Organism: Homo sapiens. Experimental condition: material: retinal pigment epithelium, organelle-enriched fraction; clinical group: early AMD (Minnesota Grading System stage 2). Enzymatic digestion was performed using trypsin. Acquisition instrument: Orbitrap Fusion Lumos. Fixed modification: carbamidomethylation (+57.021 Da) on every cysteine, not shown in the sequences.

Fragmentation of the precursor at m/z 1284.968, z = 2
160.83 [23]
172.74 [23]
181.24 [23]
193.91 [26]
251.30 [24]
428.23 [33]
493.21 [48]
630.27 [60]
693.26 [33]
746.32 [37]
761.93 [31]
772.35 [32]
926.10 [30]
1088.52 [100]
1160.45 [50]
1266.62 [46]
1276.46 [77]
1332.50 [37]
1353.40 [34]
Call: QWLCDGSDDCGDGSDEAAHCEGK
Estimated confidence: probable, 90%
Mods: only the fixed ones
Chemical formula: C99H145N31O44S3
Theoretical neutral mass: 2567.9224 Da
Matched intensity: 44%
Bonds covered: 6 of 22
Species: Homo sapiens
Precursor neutral mass: 2567.921 Da
Fragment ions: 428.23 is b3, 493.21 is y4, 630.27 is y5, 772.35 is y7, 1160.45 is y11, 1276.46 is precursor-17^2, 1332.50 is y13